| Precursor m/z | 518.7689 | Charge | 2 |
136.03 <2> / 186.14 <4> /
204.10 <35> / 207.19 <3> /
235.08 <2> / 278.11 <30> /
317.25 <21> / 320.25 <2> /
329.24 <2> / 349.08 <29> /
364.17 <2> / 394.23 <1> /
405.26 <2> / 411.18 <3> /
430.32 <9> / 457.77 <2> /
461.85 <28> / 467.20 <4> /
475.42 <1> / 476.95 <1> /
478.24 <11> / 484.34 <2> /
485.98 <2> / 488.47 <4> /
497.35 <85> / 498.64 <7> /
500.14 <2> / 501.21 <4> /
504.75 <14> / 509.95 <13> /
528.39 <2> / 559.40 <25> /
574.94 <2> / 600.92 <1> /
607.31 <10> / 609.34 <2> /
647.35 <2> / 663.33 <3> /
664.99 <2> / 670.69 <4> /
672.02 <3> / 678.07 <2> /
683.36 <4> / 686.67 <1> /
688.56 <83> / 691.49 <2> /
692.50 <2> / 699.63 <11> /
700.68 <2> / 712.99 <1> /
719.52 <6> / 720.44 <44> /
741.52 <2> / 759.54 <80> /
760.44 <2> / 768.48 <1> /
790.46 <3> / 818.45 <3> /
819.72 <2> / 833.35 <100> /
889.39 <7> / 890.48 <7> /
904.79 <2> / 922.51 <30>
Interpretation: [Carbamyl]-AYAEELLGK, probability 90%
Calculated mass: 1035.5237 Da; Error: -0.4 ppm; Matched intensity: 72%; Organism: Bacillus subtilis; Neutral mass: 1035.523 Da; Order not shown by the fragments: none
Interpreted peaks: 204.10: y2+, 317.25: y3+, 430.32: y4+, 559.40: y5+, 688.56: y6+, 759.54: y7+, 922.51: y8+, 461.85: y8++, 278.11: b2+, 349.08: b3+, 478.24: b4+, 607.31: b5+, 720.44: b6+, 833.35: b7+, 890.48: b8+, 186.14: y2-H2O+, 509.95: precursor-H2O++, 136.03: Imm-Y, 760.44: y7+ M+1

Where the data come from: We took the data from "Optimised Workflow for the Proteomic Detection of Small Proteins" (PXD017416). This sample is of Bacillus subtilis subsp. subtilis str. 168 origin. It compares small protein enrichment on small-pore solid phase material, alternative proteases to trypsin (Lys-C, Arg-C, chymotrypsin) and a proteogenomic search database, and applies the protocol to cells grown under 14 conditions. Conditions of this sample: strain: 168 trp+; material: cells; extract: Lys-C digest; method: LTQ Orbitrap Elite, CID. Digestion of the proteins employed trypsin. Fragmentation used: CID. Fragments were measured at unit resolution, so match them within 0.5 m/z.